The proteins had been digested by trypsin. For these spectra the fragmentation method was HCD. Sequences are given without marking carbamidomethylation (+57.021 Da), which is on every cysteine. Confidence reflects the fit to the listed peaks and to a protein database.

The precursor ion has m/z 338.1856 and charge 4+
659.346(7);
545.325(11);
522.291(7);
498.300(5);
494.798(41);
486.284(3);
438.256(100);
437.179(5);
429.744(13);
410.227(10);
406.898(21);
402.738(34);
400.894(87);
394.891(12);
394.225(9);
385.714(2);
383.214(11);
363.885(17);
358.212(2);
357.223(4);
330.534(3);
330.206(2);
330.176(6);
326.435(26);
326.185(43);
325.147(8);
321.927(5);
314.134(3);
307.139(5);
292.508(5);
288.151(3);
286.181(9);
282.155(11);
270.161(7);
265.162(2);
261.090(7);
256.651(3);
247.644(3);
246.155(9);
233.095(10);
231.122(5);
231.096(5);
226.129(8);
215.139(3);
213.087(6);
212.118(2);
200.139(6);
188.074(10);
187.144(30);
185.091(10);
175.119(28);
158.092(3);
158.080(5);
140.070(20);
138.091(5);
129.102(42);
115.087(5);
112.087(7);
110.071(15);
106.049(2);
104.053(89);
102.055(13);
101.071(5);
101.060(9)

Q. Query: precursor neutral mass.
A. 1348.713 Da, the result of (m/z minus 1.00728) times 4.

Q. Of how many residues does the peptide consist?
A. 11 residues in total.

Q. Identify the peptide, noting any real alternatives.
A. METIAKHRHAR
Confidence: 99%

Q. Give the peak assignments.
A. Imm-E = 102.055, Imm-M = 104.053, Imm-H = 110.071, Imm-R-NH3 = 112.087, y1-NH3 = 158.092, y1 = 175.119, int(TI-CO) = 187.144, int(AK) = 200.139, int(ET-H2O) = 213.087, int(TI) = 215.139, y5³⁺ = 226.129, int(ET) = 231.096, a2 = 233.095, y2 = 246.155, b2 = 261.090, y4²⁺ = 270.161, y7³⁺ = 292.508, y5-NH3²⁺ = 330.176, y9³⁺ = 363.885, y3 = 383.214, y6-NH3²⁺ = 394.225, y6²⁺ = 402.738, y10³⁺ = 406.898, y7-NH3²⁺ = 429.744, y7²⁺ = 438.256, y8-NH3²⁺ = 486.284, y8²⁺ = 494.798, y4-NH3 = 522.291, y9²⁺ = 545.325, y5-NH3 = 659.346

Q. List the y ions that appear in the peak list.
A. y1, y2, y3, y4, y5, y6, y7, y8, y9 and y10.